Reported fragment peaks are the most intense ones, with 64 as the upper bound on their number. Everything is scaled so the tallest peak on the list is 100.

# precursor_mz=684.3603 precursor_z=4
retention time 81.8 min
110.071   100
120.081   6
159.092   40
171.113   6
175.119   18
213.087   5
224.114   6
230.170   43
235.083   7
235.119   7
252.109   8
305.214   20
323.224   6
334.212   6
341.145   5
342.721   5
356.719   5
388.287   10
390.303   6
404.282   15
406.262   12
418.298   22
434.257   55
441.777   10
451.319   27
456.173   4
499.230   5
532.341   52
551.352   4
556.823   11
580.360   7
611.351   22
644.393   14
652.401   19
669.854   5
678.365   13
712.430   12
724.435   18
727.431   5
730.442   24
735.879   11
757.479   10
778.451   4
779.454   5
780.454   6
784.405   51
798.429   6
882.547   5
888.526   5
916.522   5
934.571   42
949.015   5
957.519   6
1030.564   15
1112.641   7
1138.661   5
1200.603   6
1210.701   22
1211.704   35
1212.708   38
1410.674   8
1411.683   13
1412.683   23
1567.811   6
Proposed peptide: (+304.21)-LNPTWNHPDQDTEAGFK(+304.21)R [confident, 99%]
Chemical formula: C109[13C]14H186N30[15N]4O36 | Protein match: MYG1 exonuclease (MYG1, Q9HB07) | Measured neutral mass: 2733.412 Da | Order taken from the database: P3-T4, Q10-D11, T12-E13, G15-K17
Identified fragments: 110.071: immonium H, 120.081: immonium F, 159.092: immonium W, 175.119: y1, 213.087: int. PD, 224.114: int. NH-CO, 235.119: int. HP, 252.109: int. NH, 305.214: whole tag, 341.145: int. PDQ, 390.303: a1, 406.262: y4(2+), 418.298: b1, 441.777: y5(2+), 456.173: int. PDQD, 499.230: int. NPTW, 532.341: b2, 556.823: y7(2+), 669.854: y9-NH3(2+), 678.365: y9(2+), 712.430: b4-H2O, 730.442: b4, 735.879: y10(2+), 784.405: y11(2+), 882.547: y5, 888.526: a5, 916.522: b5, 1030.564: b6, 1112.641: y7, 1567.811: y11

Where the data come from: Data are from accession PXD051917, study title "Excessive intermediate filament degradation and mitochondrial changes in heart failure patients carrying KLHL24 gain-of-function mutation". In terms of species, the sample is from Homo sapiens. Digest: trypsin. Recorded with HCD fragmentation (instrument: Orbitrap Exploris 480).